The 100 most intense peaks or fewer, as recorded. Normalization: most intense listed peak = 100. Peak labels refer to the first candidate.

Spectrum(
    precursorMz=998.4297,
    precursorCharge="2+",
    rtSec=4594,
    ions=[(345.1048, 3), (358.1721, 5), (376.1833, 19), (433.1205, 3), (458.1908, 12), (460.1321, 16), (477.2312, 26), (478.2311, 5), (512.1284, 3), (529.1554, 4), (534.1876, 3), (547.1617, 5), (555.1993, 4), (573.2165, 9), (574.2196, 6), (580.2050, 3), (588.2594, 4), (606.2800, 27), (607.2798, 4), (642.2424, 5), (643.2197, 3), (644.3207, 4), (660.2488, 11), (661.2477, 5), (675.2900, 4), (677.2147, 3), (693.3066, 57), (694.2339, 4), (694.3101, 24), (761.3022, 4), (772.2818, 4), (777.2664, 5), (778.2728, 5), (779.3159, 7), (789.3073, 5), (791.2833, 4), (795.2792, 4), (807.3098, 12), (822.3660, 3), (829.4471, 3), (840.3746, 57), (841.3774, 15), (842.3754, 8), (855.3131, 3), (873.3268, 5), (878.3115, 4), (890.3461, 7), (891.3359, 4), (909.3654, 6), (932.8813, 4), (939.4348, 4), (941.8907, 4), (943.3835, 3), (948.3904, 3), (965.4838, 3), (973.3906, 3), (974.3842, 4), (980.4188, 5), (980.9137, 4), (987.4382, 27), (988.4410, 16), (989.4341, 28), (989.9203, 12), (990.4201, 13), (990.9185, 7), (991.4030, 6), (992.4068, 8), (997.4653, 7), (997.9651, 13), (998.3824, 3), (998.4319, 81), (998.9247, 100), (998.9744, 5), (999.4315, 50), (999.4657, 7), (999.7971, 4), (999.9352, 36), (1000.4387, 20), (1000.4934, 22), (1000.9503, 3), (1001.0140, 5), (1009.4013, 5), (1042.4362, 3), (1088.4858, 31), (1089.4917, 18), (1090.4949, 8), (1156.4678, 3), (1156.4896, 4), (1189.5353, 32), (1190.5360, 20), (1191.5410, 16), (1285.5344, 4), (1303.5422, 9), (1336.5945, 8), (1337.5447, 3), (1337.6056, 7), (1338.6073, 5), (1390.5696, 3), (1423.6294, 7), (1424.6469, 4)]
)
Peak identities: 376.18 is y4 | 477.23 is y5 | 606.28 is y6 | 693.31 is y7 | 840.37 is y8 | 987.44 is y9 | 1088.49 is y10 | 1189.54 is y11 | 1336.59 is y12 | 1423.63 is y13 | 941.89 is y17^2+ | 458.19 is b4 | 573.22 is b5 | 660.25 is b6 | 807.31 is b7 | 1009.40 is b9 | 1156.49 is b10 | 1303.54 is b11 | 1390.57 is b12 | 358.17 is y4-H2O | 588.26 is y6-H2O | 675.29 is y7-H2O | 822.37 is y8-H2O | 932.88 is y17-H2O^2+ | 555.20 is b5-H2O | 642.24 is b6-H2O | 643.22 is b6-NH3 | 789.31 is b7-H2O | 890.35 is b8-H2O | 891.34 is b8-NH3 | 991.40 is b9-H2O | 1285.53 is b11-H2O | 779.32 is a7 | 989.43 is p-H2O^2+ | 989.92 is p-NH3^2+ | 998.43 is p^2+ | 345.10 is NDD internal | 433.12 is DDDS internal | 460.13 is NDDD internal | 478.23 is y5 isotope | 574.22 is b5 isotope | 607.28 is y6 isotope | 661.25 is b6 isotope | 694.31 is y7 isotope | 841.38 is y8 isotope | 842.38 is y8 2nd isotope | 988.44 is y9 isotope | 990.42 is p-NH3^2+ isotope | 990.92 is p-NH3^2+ 2nd isotope | 992.41 is b9-H2O isotope | 998.92 is p^2+ isotope | 999.43 is p^2+ 2nd isotope | 999.94 is p^2+ 3rd isotope | 1089.49 is y10 isotope | 1090.49 is y10 2nd isotope | 1190.54 is y11 isotope | 1191.54 is y11 2nd isotope | 1337.61 is y12 isotope | 1338.61 is y12 2nd isotope
Call: INDDDSFTTFFSETGN(deam)GK (0.95)
PTMs: deamidation on N16
Theoretical neutral mass: 1994.8381 Da
Cleavages seen: 12 of 17
Source protein: Tubulin alpha-8 chain (TUBA8, Q9NY65)
Location: 43-60
Order not shown by the fragments: N2-D4, G15-K18

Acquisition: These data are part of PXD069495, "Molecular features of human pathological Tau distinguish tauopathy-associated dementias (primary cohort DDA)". Organism: Homo sapiens. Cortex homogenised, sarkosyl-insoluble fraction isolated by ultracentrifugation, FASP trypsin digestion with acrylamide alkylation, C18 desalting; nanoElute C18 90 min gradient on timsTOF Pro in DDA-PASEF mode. The sample: material: cerebral cortex; clinical group: chronic traumatic encephalopathy; extract: sarkosyl-insoluble fraction. The protein sample was treated with trypsin for digestion. The instrument used was timsTOF Pro.